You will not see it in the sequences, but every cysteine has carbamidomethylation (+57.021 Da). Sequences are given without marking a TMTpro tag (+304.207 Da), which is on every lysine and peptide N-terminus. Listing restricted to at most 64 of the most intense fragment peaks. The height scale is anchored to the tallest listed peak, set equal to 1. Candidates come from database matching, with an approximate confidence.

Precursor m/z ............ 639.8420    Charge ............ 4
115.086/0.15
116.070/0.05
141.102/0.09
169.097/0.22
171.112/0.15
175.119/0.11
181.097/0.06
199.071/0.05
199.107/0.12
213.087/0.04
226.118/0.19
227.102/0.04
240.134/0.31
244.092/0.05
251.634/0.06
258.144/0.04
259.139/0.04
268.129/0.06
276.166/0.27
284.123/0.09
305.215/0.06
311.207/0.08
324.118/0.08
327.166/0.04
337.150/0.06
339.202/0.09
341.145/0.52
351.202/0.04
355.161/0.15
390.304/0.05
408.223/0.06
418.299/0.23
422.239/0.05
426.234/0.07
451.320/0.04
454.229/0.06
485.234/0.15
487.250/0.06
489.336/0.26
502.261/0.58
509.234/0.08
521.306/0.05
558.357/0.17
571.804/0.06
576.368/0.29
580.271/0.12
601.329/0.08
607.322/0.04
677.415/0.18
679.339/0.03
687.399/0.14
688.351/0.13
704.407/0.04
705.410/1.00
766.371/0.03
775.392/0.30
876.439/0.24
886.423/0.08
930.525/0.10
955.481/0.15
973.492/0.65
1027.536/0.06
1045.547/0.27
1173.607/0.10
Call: LASEPQDPAAVSLPTSSVPETR
Confidence: almost certain, 99%
Elemental formula: C104[13C]7H183N27[15N]2O39
Theoretical neutral mass: 2555.3404 Da
Precursor mass error: -0.6 ppm
Backbone bonds with an ion: 14 of 21
Peak annotations: {"141.10": "internal-PA-CO", "169.10": "internal-PA", "171.11": "internal-AV", "175.12": "y1", "181.10": "internal-PT-H2O", "199.11": "internal-PT", "213.09": "internal-DP", "226.12": "internal-PQ", "227.10": "internal-EP", "240.13": "internal-PAA", "244.09": "internal-QD", "251.63": "y4²⁺", "258.14": "internal-AVS", "259.14": "y2-NH3", "276.17": "y2", "284.12": "internal-DPA", "305.22": "whole tag", "337.15": "internal-EPQ-H2O", "339.20": "internal-PAAV", "341.15": "internal-PQD", "355.16": "internal-EPQ", "390.30": "a1", "418.30": "b1", "426.23": "internal-PAAVS", "485.23": "y4-NH3", "487.25": "y9²⁺", "489.34": "b2", "502.26": "y4", "509.23": "internal-PQDPA", "558.36": "b3-H2O", "576.37": "b3", "580.27": "internal-PQDPAA", "601.33": "y5", "677.42": "a4", "687.40": "b4-H2O", "705.41": "b4", "775.39": "y7", "876.44": "y8", "930.53": "b6", "955.48": "y9-H2O", "973.49": "y9", "1027.54": "b7-H2O", "1045.55": "b7", "1173.61": "y11"}

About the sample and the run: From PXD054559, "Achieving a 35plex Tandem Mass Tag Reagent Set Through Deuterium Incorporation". Origin (species): Homo sapiens. Recorded for this sample: material: cells. Digestion: trypsin. Frag. method: HCD.